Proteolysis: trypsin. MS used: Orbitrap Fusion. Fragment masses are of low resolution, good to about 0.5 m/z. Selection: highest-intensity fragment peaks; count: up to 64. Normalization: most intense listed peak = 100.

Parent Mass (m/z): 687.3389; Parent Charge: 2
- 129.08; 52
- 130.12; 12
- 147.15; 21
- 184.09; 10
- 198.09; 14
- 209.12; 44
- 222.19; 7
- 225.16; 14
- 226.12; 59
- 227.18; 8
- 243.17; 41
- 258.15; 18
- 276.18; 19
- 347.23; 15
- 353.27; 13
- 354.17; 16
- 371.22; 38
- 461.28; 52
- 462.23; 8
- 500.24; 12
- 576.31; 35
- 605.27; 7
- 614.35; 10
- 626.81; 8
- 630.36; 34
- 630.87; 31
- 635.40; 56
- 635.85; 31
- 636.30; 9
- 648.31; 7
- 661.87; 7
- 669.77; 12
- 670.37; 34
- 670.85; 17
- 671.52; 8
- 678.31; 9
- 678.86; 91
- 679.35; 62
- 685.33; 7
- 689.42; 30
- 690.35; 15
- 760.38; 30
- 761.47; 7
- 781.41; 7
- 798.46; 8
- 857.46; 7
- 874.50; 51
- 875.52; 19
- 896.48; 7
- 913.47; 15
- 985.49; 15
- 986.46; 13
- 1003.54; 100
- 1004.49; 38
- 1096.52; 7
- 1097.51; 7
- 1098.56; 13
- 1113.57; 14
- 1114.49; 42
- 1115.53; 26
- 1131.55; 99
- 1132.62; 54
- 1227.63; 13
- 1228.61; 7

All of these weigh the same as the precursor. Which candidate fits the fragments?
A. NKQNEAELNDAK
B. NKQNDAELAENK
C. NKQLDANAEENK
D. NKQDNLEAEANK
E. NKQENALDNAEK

NKQENALDNAEK, choice E.

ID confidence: near certain, 99%
Labelled peaks: y(1) = 147.15; y(2) = 276.18; y(3) = 347.23; y(4) = 461.28; y(5) = 576.31; y(6) = 689.42; y(7) = 760.38; y(8) = 874.50; y(9) = 1003.54; y(10) = 1131.55; y(11)^2 = 630.36; b(2) = 243.17; b(3) = 371.22; b(4) = 500.24; b(5) = 614.35; b(6) = 685.33; b(7) = 798.46; b(8) = 913.47; b(10) = 1098.56; b(11) = 1227.63; y(1)-H2O = 129.08; y(2)-H2O = 258.15; y(8)-NH3 = 857.46; y(9)-H2O = 985.49; y(10)-H2O = 1113.57; b(2)-H2O = 225.16; b(2)-NH3 = 226.12; b(3)-H2O = 353.27; b(3)-NH3 = 354.17; b(7)-NH3 = 781.41; b(8)-NH3 = 896.48; b(11)-H2O^2 = 605.27; precursor-H2O^2 = 678.31; y(4) isotope = 462.23; y(6) isotope = 690.35; y(7) isotope = 761.47; y(8) isotope = 875.52; y(9) isotope = 1004.49; y(10) isotope = 1132.62; b(11) isotope = 1228.61